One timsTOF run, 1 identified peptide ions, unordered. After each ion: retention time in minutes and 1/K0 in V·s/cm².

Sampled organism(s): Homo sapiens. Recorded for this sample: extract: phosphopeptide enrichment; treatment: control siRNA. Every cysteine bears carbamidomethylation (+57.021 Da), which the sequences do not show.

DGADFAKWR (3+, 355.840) RT 22.4 min; 1/K0 = 0.722